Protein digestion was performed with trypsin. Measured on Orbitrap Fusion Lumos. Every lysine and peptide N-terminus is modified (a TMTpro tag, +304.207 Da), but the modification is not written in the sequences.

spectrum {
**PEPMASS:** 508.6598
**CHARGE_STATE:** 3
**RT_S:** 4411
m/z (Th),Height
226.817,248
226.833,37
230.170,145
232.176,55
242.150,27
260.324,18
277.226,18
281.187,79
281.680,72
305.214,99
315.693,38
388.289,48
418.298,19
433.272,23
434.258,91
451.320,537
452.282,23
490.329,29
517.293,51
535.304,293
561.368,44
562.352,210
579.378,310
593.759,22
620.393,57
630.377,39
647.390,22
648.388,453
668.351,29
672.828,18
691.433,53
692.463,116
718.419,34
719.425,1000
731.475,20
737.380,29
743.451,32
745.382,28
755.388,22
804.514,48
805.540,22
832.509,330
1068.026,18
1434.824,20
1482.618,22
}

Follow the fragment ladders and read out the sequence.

Precursor (3+) at m/z 508.6598: neutral mass 1522.958 Da.

For the y series, read from the C-terminus and start from water plus a proton (19.018):
y1 451.320: +432.302 = K(+304.21)
y2 579.378: +128.058 = Q
y3 692.463: +113.085 = L/I
y4 805.540: +113.077 = L/I
From the end of the y ladder to the whole peptide (MH+): 718.42 = a gap that this step does not resolve

Start at 1.007 (a proton) and follow the b series from the N-terminus:
b1 434.258: +433.251 = E with the terminal +304.21
b2 535.304: +101.046 = T
b3 648.388: +113.084 = L/I
b4 719.425: +71.037 = A
b5 832.509: +113.084 = L/I
Last b -> MH+ - H2O (whole peptide): 673.45 = a gap that this step does not resolve

The matching sequence is ETLALLQK, which has a calculated mass of 1522.958 Da. The steps do not tell L from I, so the letters chosen there are not shown by the ladders.

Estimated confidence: secure, 99%
Annotation:
451.320	y(1)
579.378	y(2)
692.463	y(3)
805.540	y(4)
434.258	b(1)
535.304	b(2)
648.388	b(3)
719.425	b(4)
832.509	b(5)
561.368	y(2)-H2O
562.352	y(2)-NH3
281.680	y(2)-NH3++
517.293	b(2)-H2O
630.377	b(3)-H2O
620.393	a(3)
691.433	a(4)
804.514	a(5)
242.150	int LQ
305.214	whole tag